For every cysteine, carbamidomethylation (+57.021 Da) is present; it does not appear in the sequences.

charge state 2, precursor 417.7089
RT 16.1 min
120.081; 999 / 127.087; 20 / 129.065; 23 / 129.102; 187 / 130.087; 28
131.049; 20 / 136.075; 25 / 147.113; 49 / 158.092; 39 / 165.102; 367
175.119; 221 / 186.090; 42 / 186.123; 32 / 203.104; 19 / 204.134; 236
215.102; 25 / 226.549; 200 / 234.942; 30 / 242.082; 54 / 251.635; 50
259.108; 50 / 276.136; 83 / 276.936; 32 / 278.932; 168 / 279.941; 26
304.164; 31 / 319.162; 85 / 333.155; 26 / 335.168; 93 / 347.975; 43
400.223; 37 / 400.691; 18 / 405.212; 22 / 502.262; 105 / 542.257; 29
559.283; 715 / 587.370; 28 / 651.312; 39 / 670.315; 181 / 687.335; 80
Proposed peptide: FQGPTER (99%)
PTMs: none
Elemental formula: C36H55N11O12
Share of listed intensity explained: 60%
Bond coverage: 6 of 6
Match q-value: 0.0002
Protein match: D-lactate dehydrogenase (cytochrome) (FOMPIDRAFT_129619, S8FJL4)
Residues whose order the peaks leave open: none
Labelled peaks:
175.12 y1 +R
304.16 y2 +E
405.21 y3 +T
502.26 y4 +P
251.64 y4^2
559.28 y5 +G
687.34 y6 +Q
276.14 b2 +FQ
333.16 b3 +G
158.09 y1-NH3
542.26 y5-NH3
670.32 y6-NH3
335.17 y6-H2O^2
259.11 b2-NH3
120.08 imm(F)

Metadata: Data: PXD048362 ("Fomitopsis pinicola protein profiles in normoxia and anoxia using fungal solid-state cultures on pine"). Source species: Fomitopsis pinicola. Proteins were subjected to digestion with trypsin. Instrument used: Orbitrap Exploris 480.